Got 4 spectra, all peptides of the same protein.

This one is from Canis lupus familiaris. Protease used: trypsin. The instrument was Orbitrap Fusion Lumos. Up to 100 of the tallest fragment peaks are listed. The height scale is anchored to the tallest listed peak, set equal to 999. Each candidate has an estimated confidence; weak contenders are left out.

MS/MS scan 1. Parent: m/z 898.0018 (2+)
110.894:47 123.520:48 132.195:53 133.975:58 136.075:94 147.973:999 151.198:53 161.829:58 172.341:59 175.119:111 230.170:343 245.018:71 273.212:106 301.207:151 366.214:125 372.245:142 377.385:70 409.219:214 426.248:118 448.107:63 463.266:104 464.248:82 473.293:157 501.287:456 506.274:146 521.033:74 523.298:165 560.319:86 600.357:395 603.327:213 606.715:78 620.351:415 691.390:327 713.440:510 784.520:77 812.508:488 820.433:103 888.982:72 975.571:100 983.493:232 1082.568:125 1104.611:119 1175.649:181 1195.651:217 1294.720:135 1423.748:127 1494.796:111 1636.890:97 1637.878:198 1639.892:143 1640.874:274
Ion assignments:
713.440,b(5)
812.508,b(6)
501.287,b(3)
620.351,y(6)
600.357,b(4)
230.170,intact tag
691.390,y(7)
983.493,y(9)
1195.651,y(11)
409.219,y(4)-NH3
603.327,y(6)-NH3
1175.649,b(9)
523.298,y(5)
473.293,a(3)
301.207,b(1)
506.274,y(5)-NH3
372.245,b(2)
1294.720,y(12)
1423.748,y(13)
1082.568,y(10)
1104.611,b(8)
426.248,y(4)
1494.796,y(14)
175.119,y(1)
273.212,a(1)
820.433,y(8)
975.571,b(7)
136.075,imm Y
Sequences that fit:
- [+229.1629]-AAEVLVYEAPPPPGR, probability 99%

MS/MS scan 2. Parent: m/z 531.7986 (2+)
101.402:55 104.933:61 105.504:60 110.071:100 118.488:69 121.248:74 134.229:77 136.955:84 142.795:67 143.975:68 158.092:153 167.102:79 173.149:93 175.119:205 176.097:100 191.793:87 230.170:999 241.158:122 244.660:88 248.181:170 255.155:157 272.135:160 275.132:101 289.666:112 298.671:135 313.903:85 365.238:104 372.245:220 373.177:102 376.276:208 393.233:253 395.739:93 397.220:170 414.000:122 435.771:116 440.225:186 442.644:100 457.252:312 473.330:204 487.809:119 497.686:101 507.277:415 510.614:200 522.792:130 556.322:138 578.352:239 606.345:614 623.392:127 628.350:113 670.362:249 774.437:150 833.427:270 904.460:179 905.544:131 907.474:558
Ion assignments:
230.170,intact tag
606.345,b(3)
507.277,b(2)
457.252,y(5)
393.233,b(1)
670.362,y(7)
578.352,a(3)
175.119,y(1)
440.225,y(5)-NH3
272.135,y(3)-NH3
158.092,y(1)-NH3
774.437,b(5)
556.322,y(6)
522.792,parent-H2O^2+
365.238,a(1)
Sequences that fit:
- [+229.1629]-YNVPAGGR, probability 98%

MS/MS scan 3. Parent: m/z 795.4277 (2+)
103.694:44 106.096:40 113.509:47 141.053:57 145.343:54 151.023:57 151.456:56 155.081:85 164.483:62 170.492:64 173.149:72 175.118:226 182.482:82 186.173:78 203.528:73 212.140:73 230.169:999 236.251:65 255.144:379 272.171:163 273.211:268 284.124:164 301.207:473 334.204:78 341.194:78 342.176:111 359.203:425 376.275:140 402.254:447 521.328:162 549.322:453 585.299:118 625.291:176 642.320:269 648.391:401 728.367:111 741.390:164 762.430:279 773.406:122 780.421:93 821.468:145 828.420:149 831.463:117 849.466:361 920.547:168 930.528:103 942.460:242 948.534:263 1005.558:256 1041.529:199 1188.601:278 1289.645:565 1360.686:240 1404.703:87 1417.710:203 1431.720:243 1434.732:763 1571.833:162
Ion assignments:
230.169,intact tag
1289.645,y(12)
301.207,b(1)
549.322,b(3)
402.254,b(2)
359.203,y(3)
648.391,b(4)
255.144,y(2)-NH3
849.466,b(6)
762.430,b(5)
1188.601,y(11)
642.320,y(6)
273.211,a(1)
948.534,b(7)
1005.558,b(8)
942.460,y(9)
175.118,y(1)
1041.529,y(10)
625.291,y(6)-NH3
741.390,y(7)
284.124,int GPE
272.171,y(2)
521.328,a(3)
828.420,y(8)
821.468,a(6)
585.299,y(5)
831.463,b(6)-H2O
342.176,y(3)-NH3
930.528,b(7)-H2O
155.081,int GP
341.194,y(3)-H2O
Sequences that fit:
- [+229.1629]-ATFVNSVGPESPR, probability 99%

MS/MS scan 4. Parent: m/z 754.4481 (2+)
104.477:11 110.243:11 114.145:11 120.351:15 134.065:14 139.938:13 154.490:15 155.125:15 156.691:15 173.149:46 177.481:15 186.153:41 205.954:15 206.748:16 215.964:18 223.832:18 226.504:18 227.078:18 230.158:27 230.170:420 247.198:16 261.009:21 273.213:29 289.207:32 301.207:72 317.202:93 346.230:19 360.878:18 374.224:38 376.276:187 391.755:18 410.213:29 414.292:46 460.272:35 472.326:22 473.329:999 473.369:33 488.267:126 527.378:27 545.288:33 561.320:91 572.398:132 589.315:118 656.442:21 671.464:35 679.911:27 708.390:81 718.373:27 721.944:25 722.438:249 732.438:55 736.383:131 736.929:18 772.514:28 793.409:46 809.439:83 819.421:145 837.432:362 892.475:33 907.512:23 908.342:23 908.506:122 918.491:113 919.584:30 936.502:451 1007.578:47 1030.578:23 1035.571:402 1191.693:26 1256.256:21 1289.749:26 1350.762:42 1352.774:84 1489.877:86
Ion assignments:
473.329,y(2)
936.502,b(7)
230.170,intact tag
1035.571,b(8)
837.432,b(6)
376.276,y(1)
819.421,b(6)-H2O
572.398,y(3)
736.383,b(5)
488.267,b(3)
908.506,a(7)
589.315,b(4)
918.491,b(7)-H2O
317.202,b(1)
561.320,a(4)
809.439,a(6)
708.390,a(5)
1007.578,a(8)
374.224,b(2)
460.272,a(3)
671.464,y(4)
289.207,a(1)
919.584,y(6)
772.514,y(5)
718.373,b(5)-H2O
1191.693,y(9)
346.230,a(2)
Sequences that fit:
- [+229.1629]-SGNTFTVVPK[+229.1629], probability 99%

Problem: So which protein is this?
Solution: Anaphase-promoting complex subunit 2 (TPRN, A0A8C0MAY9).